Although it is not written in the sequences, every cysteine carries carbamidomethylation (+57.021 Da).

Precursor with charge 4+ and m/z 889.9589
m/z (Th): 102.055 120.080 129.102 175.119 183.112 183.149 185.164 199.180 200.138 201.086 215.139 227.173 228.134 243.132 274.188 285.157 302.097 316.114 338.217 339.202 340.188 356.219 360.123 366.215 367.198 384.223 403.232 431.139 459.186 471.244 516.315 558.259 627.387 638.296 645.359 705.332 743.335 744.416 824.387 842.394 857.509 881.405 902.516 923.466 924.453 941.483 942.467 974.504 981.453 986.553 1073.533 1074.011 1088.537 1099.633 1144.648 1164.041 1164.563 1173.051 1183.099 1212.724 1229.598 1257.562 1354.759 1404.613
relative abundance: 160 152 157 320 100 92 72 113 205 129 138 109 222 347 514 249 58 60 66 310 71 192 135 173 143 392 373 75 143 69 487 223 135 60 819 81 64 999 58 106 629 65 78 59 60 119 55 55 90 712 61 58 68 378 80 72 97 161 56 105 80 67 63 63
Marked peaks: y6 = 744.416; y5 = 645.359; y8 = 986.553; y7 = 857.509; y2 = 274.188; y4 = 516.315; b4 = 384.223; y9 = 1099.633; y3 = 403.232; internal EL = 243.132; y1 = 175.119; b3 = 285.157; internal PDM(ox)VV = 558.259; b2 = 228.134; a2 = 200.138; internal ELL = 356.219; b4-H2O = 366.215; b21++ = 1173.051; imm(E) = 102.055; imm(F) = 120.080; b4-NH3 = 367.198; internal EL-CO = 215.139; internal PDM(ox) = 360.123; internal AE = 201.086; b9 = 941.483; b8 = 842.394; y10 = 1212.724; internal PDM(ox)VVF = 705.332; b22++ = 1229.598; internal DDAE = 431.139; b21-H2O++ = 1164.041; internal ELVE = 471.244; b10 = 1088.537; b7 = 743.335; internal DAE = 316.114; b9-NH3 = 924.453; b9-H2O = 923.466; internal DDA = 302.097; b8-H2O = 824.387
Sequence: QVGVPDM(ox)VVFLNKEDQVDDAELLELVELEVR - 99%
Mods: oxidation on M7
Chemical formula: C156H254N38O54S
Theoretical neutral mass: 3555.8018 Da
Precursor error: +1.3 ppm
Matched intensity: 80%
Bonds covered: 17 of 30
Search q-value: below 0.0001
Precursor neutral mass: 3555.806 Da

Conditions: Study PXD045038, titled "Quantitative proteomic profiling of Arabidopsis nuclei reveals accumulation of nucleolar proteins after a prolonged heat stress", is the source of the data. The material is from Arabidopsis thaliana. Sample conditions: strain: Col-0; material: seedling nuclei; time: 15-day-old seedlings; medium: MS medium with 1% sucrose; extract: nuclear protein extract. The peptides result from digestion with trypsin. MS instrument: Q Exactive Plus.